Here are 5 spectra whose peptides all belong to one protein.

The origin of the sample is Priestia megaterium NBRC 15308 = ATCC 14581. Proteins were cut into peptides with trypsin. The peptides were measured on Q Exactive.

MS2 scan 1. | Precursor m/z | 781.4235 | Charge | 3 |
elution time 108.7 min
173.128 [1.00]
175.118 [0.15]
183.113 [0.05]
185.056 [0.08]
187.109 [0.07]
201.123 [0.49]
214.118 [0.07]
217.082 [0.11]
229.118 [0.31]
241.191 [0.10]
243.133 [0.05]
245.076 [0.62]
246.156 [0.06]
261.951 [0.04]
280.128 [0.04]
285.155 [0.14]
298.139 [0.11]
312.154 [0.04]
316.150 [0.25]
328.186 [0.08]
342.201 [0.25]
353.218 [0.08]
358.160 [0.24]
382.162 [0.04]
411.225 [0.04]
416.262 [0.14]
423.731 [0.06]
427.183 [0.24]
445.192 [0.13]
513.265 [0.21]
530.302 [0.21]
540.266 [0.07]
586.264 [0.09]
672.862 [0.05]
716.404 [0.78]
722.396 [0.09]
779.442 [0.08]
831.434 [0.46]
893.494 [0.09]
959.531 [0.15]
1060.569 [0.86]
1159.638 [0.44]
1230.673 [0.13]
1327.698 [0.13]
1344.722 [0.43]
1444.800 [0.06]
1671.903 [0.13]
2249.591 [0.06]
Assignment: SLDEILDLVNAVTKDSVNGLAR
Match confidence: confident
Fragment annotation: a2 at 173.128; y10 at 1060.569; y7 at 716.404; int(DE) at 245.076; b2 at 201.123; y8 at 831.434; y11 at 1159.638; y13 at 1344.722; int(LD) at 229.118; int(ILD) at 342.201; b3 at 316.150; b4-H2O at 427.183; int(LDE) at 358.160; y5 at 530.302; y9 at 959.531; y1 at 175.118; y4 at 416.262; int(VNA) at 285.155; y16 at 1671.903; y12 at 1230.673; y13-NH3 at 1327.698; b4 at 445.192; b3-H2O at 298.139; int(DE-CO) at 217.082; y14++ at 722.396; int(DLV) at 328.186; int(SV) at 187.109; int(VN) at 214.118; b5-H2O at 540.266; y2 at 246.156; int(EI) at 243.133; b2-H2O at 183.113; y13++ at 672.862

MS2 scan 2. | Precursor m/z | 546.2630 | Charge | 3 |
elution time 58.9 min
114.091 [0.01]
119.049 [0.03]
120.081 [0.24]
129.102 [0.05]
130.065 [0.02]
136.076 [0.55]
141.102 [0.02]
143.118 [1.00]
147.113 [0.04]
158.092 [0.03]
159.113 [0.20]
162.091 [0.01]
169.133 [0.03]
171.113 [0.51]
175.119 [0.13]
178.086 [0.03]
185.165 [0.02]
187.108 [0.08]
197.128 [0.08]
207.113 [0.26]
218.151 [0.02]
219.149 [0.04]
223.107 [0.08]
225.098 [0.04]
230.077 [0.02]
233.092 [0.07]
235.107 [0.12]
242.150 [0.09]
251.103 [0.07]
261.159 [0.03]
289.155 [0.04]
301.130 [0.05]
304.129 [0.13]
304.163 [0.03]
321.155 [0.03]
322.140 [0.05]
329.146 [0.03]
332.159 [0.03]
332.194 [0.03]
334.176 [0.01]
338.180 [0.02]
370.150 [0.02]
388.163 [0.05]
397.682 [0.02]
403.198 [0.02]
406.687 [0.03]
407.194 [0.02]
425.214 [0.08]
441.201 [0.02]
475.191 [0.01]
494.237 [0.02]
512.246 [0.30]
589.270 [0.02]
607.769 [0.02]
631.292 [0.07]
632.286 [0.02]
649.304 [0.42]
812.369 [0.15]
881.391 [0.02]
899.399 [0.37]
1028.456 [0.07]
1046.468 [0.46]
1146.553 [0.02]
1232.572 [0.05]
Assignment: GLAYSVFSYHSSYR
Match confidence: confident
Fragment annotation: a2 at 143.118; Imm-Y at 136.076; b2 at 171.113; y8 at 1046.468; y5 at 649.304; y7 at 899.399; y4 at 512.246; int(AY-CO) at 207.113; Imm-F at 120.081; int(SV-CO) at 159.113; y6 at 812.369; int(AYS-H2O) at 304.129; y1 at 175.119; int(AY) at 235.107; b3 at 242.150; int(SV) at 187.108; int(YS-CO) at 223.107; y3 at 425.214; y5-H2O at 631.292; y8-H2O at 1028.456; int(YS-H2O) at 233.092; int(YS) at 251.103; int(AYS) at 322.140; int(YH) at 301.130; y10 at 1232.572; int(SYH) at 388.163; int(HS) at 225.098; y1-NH3 at 158.092; y6++ at 406.687; y2-NH3 at 321.155; y2 at 338.180; int(SYH-H2O) at 370.150; y7-H2O at 881.391; y6-H2O++ at 397.682; y7-H2O++ at 441.201; y4-H2O at 494.237; int(SYHS) at 475.191; int(SVF) at 334.176

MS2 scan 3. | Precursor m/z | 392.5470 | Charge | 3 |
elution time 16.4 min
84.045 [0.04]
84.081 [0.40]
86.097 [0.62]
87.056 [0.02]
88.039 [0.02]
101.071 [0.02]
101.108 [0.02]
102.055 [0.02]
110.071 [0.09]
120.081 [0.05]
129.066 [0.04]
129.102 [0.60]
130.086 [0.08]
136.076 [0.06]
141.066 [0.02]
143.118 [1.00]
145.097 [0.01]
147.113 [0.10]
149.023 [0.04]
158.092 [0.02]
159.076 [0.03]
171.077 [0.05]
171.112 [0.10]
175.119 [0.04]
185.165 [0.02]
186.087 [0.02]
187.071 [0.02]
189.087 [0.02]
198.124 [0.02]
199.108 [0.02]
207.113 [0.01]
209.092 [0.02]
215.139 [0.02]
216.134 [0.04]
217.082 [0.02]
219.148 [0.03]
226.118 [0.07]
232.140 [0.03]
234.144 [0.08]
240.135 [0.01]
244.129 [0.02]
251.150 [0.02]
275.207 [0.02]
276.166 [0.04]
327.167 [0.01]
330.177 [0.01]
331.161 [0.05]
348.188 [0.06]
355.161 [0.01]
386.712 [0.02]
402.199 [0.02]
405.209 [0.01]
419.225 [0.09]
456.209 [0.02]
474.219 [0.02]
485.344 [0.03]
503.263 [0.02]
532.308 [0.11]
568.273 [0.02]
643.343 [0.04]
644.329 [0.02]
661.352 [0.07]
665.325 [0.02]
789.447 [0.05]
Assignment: GITDKELANSK
Match confidence: confident
Fragment annotation: a2 at 143.118; Imm-L/I at 86.097; y1-H2O at 129.102; Imm-K-NH3 at 84.081; y5 at 532.308; y1 at 147.113; b2 at 171.112; y4 at 419.225; y1-NH3 at 130.086; y2 at 234.144; y6 at 661.352; y3 at 348.188; y3-NH3 at 331.161; y7 at 789.447; Imm-E-H2O at 84.045; y2-H2O at 216.134; y6-H2O at 643.343; int(TD) at 217.082; y7-NH3++ at 386.712; Imm-N at 87.056; int(DK) at 244.129; int(IT) at 215.139; y4-NH3 at 402.199; int(TD-CO) at 189.087; int(AN-CO) at 158.092; Imm-E at 102.055; int(AN) at 186.087; Imm-K at 101.108; b6 at 644.329; y9++ at 503.263; int(TDKE) at 474.219; Imm-D at 88.039; y3-H2O at 330.177

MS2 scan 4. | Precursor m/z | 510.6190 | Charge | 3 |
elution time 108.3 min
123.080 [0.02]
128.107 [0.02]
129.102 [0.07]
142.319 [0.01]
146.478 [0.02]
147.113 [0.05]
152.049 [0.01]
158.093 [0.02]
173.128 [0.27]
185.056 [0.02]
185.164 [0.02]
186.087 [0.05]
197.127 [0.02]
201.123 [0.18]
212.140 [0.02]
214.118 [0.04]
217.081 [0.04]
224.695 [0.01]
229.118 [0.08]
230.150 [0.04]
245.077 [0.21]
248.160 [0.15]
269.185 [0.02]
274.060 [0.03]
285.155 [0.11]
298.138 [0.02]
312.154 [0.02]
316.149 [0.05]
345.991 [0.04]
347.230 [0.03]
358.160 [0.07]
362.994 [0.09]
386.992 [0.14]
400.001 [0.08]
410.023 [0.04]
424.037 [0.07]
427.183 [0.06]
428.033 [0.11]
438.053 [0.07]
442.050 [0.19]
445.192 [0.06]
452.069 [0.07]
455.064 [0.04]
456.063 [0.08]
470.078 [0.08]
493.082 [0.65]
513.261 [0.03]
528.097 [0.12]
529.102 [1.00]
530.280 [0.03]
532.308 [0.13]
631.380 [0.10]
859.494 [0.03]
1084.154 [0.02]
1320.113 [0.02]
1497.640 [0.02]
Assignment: SLDEILDLVNAVTK
Match confidence: confident
Fragment annotation: a2 at 173.128; b2 at 201.123; y2 at 248.160; y5 at 532.308; int(VNA) at 285.155; y6 at 631.380; int(LDE) at 358.160; y1-H2O at 129.102; b4 at 445.192; b4-H2O at 427.183; b3 at 316.149; y1 at 147.113; y2-H2O at 230.150; y3 at 347.230; y8 at 859.494; b3-H2O at 298.138

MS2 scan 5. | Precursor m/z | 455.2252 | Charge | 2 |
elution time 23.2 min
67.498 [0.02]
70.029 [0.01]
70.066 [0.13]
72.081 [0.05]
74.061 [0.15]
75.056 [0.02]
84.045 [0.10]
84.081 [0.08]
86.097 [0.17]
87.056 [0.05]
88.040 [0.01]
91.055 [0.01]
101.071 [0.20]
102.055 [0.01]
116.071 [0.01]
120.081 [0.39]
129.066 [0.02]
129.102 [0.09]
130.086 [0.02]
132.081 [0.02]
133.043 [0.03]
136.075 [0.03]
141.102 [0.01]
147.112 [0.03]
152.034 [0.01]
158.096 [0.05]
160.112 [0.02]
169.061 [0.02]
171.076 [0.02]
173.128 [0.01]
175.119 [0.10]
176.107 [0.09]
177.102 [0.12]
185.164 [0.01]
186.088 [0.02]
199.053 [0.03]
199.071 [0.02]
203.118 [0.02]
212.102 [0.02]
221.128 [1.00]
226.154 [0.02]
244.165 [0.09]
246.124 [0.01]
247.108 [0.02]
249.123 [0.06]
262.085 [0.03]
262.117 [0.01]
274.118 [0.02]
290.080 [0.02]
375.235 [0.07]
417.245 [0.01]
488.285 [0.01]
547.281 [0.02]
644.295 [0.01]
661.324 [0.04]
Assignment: TFNGDSLR
Match confidence: probable
Fragment annotation: a2 at 221.128; Imm-F at 120.081; Imm-L/I at 86.097; a1 at 74.061; y1 at 175.119; y3 at 375.235; b2 at 249.123; Imm-N at 87.056; y6 at 661.324; y5 at 547.281; int(FN) at 262.117; Imm-D at 88.040; y6-NH3 at 644.295

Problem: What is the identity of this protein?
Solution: Insulinase family protein (BG04_1060, A0A0B6ABT3).

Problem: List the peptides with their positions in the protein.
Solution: TFNGDSLR (165-172), GLAYSVFSYHSSYR (278-291), GITDKELANSK (325-335), SLDEILDLVNAVTK (368-381), SLDEILDLVNAVTKDSVNGLAR (368-389).

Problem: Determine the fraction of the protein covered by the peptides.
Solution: 13% of the protein: 55 of 414 residues.